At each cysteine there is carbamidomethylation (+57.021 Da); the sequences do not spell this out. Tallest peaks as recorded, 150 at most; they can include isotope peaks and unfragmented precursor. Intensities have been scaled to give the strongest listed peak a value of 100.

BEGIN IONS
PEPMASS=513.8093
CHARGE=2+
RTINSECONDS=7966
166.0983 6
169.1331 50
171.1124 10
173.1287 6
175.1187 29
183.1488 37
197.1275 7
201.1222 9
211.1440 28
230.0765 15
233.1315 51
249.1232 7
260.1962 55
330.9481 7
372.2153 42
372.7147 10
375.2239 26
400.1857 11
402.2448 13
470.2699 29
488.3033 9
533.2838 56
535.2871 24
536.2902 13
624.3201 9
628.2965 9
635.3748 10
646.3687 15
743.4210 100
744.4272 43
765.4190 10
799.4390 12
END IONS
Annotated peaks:
b2: 171.1124
y1: 175.1187
y6++: 372.2153
y6++ isotope: 372.7147
y3: 402.2448
y4: 533.2838
y5: 646.3687
y6: 743.4210
y6 isotope: 744.4272
First choice: LGLPLMVQR - confident, 99%
Chemical formula: C46H83N13O11S | Theoretical neutral mass: 1025.6056 Da | Explained intensity: 42% | Cleavages seen: 6 of 8 | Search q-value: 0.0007 | Source protein: 3,4-dihydroxy-2-butanone 4-phosphate synthase (ribB, Q9HWX4) | Residues: 68-76 | Neutral mass: 1025.604 Da

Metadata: The sample was sourced from Pseudomonas aeruginosa PAO1. Conditions of this sample: material: cells; medium: M9 minimal medium; time: 16 h (mid-log phase). Proteins were subjected to digestion with trypsin. For these measurements the instrument was Q Exactive.